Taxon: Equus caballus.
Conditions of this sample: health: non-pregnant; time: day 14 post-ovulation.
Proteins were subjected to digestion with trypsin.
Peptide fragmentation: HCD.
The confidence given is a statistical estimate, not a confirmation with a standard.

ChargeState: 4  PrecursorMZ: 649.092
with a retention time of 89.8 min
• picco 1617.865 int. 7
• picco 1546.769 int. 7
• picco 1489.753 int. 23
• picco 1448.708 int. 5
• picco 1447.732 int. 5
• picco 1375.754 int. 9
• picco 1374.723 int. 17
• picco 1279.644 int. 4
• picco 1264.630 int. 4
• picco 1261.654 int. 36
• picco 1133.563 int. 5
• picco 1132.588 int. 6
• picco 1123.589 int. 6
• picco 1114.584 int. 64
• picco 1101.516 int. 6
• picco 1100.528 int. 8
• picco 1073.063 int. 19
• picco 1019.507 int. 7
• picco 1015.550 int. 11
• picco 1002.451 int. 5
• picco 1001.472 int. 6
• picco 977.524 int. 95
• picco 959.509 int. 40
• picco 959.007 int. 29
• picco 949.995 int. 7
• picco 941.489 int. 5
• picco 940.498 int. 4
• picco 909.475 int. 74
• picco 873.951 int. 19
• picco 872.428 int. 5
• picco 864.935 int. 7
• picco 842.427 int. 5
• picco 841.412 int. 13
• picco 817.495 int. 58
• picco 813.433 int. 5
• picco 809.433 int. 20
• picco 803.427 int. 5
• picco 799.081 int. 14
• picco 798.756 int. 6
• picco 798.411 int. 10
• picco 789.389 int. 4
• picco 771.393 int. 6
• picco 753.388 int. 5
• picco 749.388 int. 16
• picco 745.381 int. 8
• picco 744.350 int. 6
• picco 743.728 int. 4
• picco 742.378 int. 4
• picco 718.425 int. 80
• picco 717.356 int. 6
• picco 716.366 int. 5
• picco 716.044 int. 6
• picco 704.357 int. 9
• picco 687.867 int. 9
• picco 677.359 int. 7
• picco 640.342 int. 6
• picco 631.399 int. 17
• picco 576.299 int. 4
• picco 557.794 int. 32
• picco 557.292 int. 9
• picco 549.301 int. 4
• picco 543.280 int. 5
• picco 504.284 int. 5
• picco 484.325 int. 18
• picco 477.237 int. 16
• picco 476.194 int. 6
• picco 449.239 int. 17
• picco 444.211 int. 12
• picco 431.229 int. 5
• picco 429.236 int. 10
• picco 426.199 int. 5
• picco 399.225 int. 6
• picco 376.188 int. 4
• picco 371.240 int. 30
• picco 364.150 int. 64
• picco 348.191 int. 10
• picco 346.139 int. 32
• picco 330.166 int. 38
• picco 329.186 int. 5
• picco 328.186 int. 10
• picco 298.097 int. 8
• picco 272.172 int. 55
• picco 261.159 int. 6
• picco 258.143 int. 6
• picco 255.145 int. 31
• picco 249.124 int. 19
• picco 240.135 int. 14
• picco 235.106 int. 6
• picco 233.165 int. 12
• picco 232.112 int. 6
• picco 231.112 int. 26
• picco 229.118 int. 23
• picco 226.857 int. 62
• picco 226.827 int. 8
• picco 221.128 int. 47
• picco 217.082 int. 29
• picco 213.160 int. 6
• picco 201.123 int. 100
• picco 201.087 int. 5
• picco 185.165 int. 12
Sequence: SLFTDLVAEKDLFHC[Carbamidomethyl]VSFIVPR
Assignment confidence: confident, 99%
Modifications: carbamidomethylation on C15 | Theoretical neutral mass: 2592.3410 Da | Explained intensity: 81% | Bonds covered: 19 of 21 | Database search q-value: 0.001 | Protein match: Alpha-2-macroglobulin (A2M, F6RI47) | Protein's organism: Equus caballus
Matched peaks: internal LV-CO = 185.165 | internal AE = 201.087 | b2 = 201.123 | internal LV = 213.160 | internal TD = 217.082 | internal FT-CO = 221.128 | internal DL = 229.118 | internal FT-H2O = 231.112 | internal LF-CO = 233.165 | internal SF = 235.106 | internal EK-H2O = 240.135 | internal FT = 249.124 | y2-NH3 = 255.145 | internal EK = 258.143 | internal LF = 261.159 | y2 = 272.172 | internal HC[Carbamidomethyl] = 298.097 | internal DLV = 328.186 | internal TDL = 330.166 | internal FTD-H2O = 346.139 | b3 = 348.191 | internal FTD = 364.150 | y3 = 371.240 | internal DLF = 376.188 | internal DLVA = 399.225 | internal TDLV = 429.236 | b4-H2O = 431.229 | internal AEKD = 444.211 | b4 = 449.239 | internal LFTD = 477.237 | y4 = 484.325 | internal KDLF = 504.284 | y9²⁺ = 557.794 | y5 = 631.399 | b6 = 677.359 | y11²⁺ = 687.867 | y6 = 718.425 | y12²⁺ = 745.381 | y19³⁺ = 749.388 | y20³⁺ = 798.411 | y13²⁺ = 809.433 | y7 = 817.495 | y14²⁺ = 873.951 | y15²⁺ = 909.475 | y16-H2O²⁺ = 949.995 | y16²⁺ = 959.007 | y8-H2O = 959.509 | y8 = 977.524 | y17²⁺ = 1015.550 | y18²⁺ = 1073.063 | y9 = 1114.584 | y19²⁺ = 1123.589 | y10 = 1261.654 | y11 = 1374.723 | y12 = 1489.753 | y13 = 1617.865